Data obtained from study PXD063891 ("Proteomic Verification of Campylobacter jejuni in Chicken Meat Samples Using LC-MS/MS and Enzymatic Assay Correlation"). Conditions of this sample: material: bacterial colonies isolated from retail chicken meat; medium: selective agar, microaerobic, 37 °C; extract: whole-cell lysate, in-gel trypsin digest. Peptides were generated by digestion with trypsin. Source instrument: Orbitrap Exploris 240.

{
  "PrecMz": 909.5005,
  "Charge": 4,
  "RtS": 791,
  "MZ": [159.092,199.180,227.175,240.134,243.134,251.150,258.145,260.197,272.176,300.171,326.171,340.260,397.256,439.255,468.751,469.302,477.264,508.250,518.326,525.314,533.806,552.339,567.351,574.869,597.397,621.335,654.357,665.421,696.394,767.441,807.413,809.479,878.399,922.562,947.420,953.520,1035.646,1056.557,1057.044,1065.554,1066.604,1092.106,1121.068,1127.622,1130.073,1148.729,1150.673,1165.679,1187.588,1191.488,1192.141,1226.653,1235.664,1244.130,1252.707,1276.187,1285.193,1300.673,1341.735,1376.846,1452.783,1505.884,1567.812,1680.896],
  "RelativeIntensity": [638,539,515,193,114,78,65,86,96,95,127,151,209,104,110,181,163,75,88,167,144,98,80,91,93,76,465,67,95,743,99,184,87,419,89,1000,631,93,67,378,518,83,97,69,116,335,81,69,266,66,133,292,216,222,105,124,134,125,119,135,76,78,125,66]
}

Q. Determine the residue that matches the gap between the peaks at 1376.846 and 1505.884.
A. A gap of 129.038 fits glutamate (E), residue mass 129.043.

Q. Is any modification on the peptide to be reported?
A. No, none to report.

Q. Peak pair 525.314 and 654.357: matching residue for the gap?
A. They sit 129.043 apart, and that matches glutamate (E) (residue mass 129.043).

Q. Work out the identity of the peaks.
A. 260.197 is y(2) | 397.256 is y(3) | 525.314 is y(4) | 654.357 is y(5) | 767.441 is y(6) | 953.520 is y(7) | 477.264 is y(7)++ | 1066.604 is y(8) | 533.806 is y(8)++ | 1165.679 is y(9) | 1252.707 is y(10) | 1452.783 is y(12) | 1567.812 is y(13) | 1680.896 is y(14) | 1065.554 is y(18)++ | 1130.073 is y(19)++ | 1187.588 is y(20)++ | 1244.130 is y(21)++ | 1300.673 is y(22)++ | 227.175 is b(2) | 340.260 is b(3) | 469.302 is b(4) | 597.397 is b(5) | 809.479 is b(7) | 922.562 is b(8) | 1035.646 is b(9) | 518.326 is b(9)++ | 1148.729 is b(10) | 574.869 is b(10)++ | 1376.846 is b(12) | 1505.884 is b(13) | 1092.106 is b(19)++ | 1127.622 is b(20)++ | 1192.141 is b(21)++ | 1235.664 is b(22)++ | 1285.193 is b(23)++ | 1341.735 is b(24)++ | 468.751 is y(7)-NH3++ | 1056.557 is y(18)-H2O++ | 1057.044 is y(18)-NH3++ | 1121.068 is y(19)-H2O++ | 1226.653 is b(22)-H2O++ | 1276.187 is b(23)-H2O++ | 199.180 is a(2) | 240.134 is int. EK-H2O | 243.134 is int. LE | 251.150 is int. HL | 258.145 is int. EK | 272.176 is int. LW-CO | 300.171 is int. LW | 326.171 is int. PDL | 439.255 is int. PDLL | 508.250 is int. LEQH | 552.339 is int. PDLLL | 665.421 is int. PDLLLL | 159.092 is imm W

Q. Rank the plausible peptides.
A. LLLEKPDLLLLDEPTNHLDAESVLWLEQHLK, high

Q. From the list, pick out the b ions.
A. b2, b3, b4, b5, b7, b8, b9, b10, b12, b13, b19, b20, b21, b22, b23 and b24.

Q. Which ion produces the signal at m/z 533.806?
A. Ion: y(8)++. m/z: 533.806. Corresponds to the last 8 residues (LWLEQHLK), charge 2+.

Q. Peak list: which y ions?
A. y2, y3, y4, y5, y6, y7, y8, y9, y10, y12, y13, y14, y18, y19, y20, y21 and y22.